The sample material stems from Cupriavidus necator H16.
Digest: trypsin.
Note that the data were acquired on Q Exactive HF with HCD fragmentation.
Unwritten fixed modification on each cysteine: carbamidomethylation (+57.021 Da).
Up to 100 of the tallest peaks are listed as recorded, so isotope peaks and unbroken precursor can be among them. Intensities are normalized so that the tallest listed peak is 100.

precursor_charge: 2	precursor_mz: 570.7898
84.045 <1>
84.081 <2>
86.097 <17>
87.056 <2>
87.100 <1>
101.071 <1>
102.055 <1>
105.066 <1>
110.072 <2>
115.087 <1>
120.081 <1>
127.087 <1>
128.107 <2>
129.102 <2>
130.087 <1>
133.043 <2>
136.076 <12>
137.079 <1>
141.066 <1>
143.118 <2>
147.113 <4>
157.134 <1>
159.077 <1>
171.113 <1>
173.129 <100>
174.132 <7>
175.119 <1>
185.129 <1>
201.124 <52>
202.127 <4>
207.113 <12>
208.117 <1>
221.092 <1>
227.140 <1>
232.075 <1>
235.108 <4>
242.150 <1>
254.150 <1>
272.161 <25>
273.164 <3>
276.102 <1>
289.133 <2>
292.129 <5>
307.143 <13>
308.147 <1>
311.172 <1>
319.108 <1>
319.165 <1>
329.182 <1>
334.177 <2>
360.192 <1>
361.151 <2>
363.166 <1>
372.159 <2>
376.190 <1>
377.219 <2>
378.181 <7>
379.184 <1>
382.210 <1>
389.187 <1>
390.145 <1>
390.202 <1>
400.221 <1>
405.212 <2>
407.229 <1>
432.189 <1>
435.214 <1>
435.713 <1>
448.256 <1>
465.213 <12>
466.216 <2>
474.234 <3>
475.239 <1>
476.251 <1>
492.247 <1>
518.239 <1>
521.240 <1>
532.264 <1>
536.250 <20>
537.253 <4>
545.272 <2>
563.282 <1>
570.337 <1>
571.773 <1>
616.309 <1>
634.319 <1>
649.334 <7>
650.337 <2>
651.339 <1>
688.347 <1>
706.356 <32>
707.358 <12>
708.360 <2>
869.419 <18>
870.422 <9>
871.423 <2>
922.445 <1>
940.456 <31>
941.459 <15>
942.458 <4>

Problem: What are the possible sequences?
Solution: SIAYGIASACK (confidence 99%)

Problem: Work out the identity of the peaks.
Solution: {"84.08": "imm K-NH3", "86.10": "imm L/I", "87.10": "imm L/I iso1", "129.10": "y_1-H2O", "130.09": "y_1-NH3", "133.04": "imm C(cam)", "136.08": "imm Y", "137.08": "imm Y iso1", "141.07": "int AS-H2O", "143.12": "int GI-CO", "147.11": "y_1", "157.13": "int IA-CO", "159.08": "int AS", "171.11": "int GI", "173.13": "a_2", "174.13": "a_2 iso1", "185.13": "int IA", "201.12": "b_2", "202.13": "b_2 iso1", "207.11": "int AY-CO", "208.12": "int AY-CO iso1", "221.09": "int YG", "232.08": "int AC", "235.11": "int AY", "242.15": "int GIA", "254.15": "b_3-H2O", "272.16": "b_3", "273.16": "b_3 iso1", "289.13": "y_2-H2O", "292.13": "int AYG", "307.14": "y_2", "308.15": "y_2 iso1", "319.11": "int SAC", "329.18": "int GIAS", "334.18": "int YGI", "361.15": "y_3-NH3", "378.18": "y_3", "379.18": "y_3 iso1", "390.15": "int ASAC", "405.21": "int IAYG", "435.21": "y_8++", "435.71": "y_8++ iso1", "465.21": "y_4", "466.22": "y_4 iso1", "474.23": "b_5-H2O", "475.24": "b_5-H2O iso1", "492.25": "b_5", "518.24": "y_5-H2O", "536.25": "y_5", "537.25": "y_5 iso1", "649.33": "y_6", "650.34": "y_6 iso1", "651.34": "y_6 iso2", "688.35": "y_7-H2O", "706.36": "y_7", "707.36": "y_7 iso1", "708.36": "y_7 iso2", "869.42": "y_8", "870.42": "y_8 iso1", "871.42": "y_8 iso2", "922.45": "y_9-H2O", "940.46": "y_9", "941.46": "y_9 iso1", "942.46": "y_9 iso2"}

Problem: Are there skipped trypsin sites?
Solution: No.

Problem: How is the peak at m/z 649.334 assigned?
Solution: The peak at m/z 649.334 belongs to y_6, i.e. the last 6 residues (IASACK), charge 1+.

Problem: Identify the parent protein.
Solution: Enoyl-[acyl-carrier-protein] reductase [NADH] (fabI1, Q0K919), residues 19 to 29.